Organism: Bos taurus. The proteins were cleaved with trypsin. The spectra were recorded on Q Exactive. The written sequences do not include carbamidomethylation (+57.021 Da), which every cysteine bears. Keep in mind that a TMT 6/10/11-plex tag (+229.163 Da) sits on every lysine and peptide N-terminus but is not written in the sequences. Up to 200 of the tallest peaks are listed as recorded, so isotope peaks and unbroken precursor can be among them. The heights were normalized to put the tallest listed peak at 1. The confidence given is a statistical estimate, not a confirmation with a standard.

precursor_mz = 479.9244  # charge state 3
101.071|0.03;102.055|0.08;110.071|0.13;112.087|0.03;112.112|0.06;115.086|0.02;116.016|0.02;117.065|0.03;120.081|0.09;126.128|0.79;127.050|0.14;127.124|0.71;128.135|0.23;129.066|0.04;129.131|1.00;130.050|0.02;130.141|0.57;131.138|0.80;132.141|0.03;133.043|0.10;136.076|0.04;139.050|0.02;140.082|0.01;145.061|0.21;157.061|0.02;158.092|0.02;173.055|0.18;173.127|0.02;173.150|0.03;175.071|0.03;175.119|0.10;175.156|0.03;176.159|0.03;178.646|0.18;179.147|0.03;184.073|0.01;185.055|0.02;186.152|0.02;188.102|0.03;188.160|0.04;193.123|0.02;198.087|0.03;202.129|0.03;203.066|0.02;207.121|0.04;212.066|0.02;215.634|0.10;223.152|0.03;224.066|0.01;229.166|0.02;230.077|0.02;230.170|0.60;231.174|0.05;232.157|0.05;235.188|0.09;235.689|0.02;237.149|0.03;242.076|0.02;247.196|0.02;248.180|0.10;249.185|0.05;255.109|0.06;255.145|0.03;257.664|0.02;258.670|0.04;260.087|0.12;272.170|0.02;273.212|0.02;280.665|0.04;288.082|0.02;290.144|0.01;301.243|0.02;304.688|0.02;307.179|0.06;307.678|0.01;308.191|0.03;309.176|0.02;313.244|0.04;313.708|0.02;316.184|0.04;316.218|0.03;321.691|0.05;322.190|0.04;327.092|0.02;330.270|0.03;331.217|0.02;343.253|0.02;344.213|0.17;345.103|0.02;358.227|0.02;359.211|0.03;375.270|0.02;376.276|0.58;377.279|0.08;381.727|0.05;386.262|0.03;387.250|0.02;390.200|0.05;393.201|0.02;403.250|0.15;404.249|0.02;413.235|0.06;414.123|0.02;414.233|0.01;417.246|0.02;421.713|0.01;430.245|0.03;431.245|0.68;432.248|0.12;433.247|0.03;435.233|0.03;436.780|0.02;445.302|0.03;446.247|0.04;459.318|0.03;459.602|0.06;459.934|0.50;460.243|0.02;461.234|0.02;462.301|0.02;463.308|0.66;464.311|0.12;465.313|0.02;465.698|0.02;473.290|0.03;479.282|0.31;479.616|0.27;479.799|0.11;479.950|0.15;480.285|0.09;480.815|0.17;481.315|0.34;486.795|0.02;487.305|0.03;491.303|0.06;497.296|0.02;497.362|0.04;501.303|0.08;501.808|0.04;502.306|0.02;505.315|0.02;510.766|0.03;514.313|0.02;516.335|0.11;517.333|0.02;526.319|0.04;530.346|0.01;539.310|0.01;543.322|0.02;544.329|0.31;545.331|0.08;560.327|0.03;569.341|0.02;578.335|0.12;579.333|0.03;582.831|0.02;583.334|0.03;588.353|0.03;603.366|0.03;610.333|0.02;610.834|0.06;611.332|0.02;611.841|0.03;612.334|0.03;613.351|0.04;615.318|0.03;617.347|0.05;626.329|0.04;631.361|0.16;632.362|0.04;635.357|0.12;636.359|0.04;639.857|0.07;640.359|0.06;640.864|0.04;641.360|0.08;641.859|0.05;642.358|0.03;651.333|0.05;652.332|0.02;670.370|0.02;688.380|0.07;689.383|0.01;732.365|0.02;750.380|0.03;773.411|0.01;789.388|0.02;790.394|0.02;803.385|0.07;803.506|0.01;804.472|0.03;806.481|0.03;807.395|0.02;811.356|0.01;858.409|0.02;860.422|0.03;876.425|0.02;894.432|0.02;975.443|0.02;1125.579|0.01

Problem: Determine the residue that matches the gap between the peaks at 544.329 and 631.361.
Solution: The gap is 87.032, which matches serine (S), residue mass 87.032.

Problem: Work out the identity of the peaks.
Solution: 376.276 = y1, 463.308 = y2, 232.157 = y2++, 578.335 = y3, 635.357 = y4, 750.380 = y5, 894.432 = y7, 344.213 = b1, 431.245 = b2, 544.329 = b3, 631.361 = b4, 688.380 = b5, 860.422 = b7, 445.302 = y2-H2O, 223.152 = y2-H2O++, 560.327 = y3-H2O, 280.665 = y3-H2O++, 617.347 = y4-H2O, 309.176 = y4-H2O++, 732.365 = y5-H2O, 789.388 = y6-H2O, 876.425 = y7-H2O, 413.235 = b2-H2O, 526.319 = b3-H2O, 613.351 = b4-H2O, 670.370 = b5-H2O, 316.218 = a1, 403.250 = a2, 516.335 = a3, 603.366 = a4, 117.065 = int SG-CO, 127.050 = int SG-H2O, 145.061 = int SG, 173.055 = int GD, 175.071 = int N(deam)S-CO, 185.055 = int N(deam)S-H2O, 203.066 = int N(deam)S, 230.077 = int GDG, 242.076 = int SGD-H2O, 260.087 = int SGD, 288.082 = int DGN(deam), 345.103 = int GDGN(deam), 230.170 = intact tag, 126.128 = tag reporter, 127.124 = tag reporter, 128.135 = tag reporter, 129.131 = tag reporter, 130.141 = tag reporter, 131.138 = tag reporter, 132.141 = tag reporter 13C, 231.174 = intact tag 13C, 377.279 = y1 13C, 404.249 = a2 13C, 432.248 = b2 13C, 433.247 = b2 13C2, 464.311 = y2 13C, 465.313 = y2 13C2, 545.331 = b3 13C, 579.333 = y3 13C, 632.362 = b4 13C, 636.359 = y4 13C, 689.383 = b5 13C, 790.394 = y6-H2O 13C

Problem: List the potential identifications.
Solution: NSLSGDGN(deam)SK, probability 99%

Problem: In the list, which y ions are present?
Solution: y1, y2, y3, y4, y5 and y7.

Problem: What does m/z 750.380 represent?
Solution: The signal at m/z 750.380 corresponds to y5, namely the last 5 residues (DGNSK), charge 1+.

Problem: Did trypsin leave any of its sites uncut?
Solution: There are none.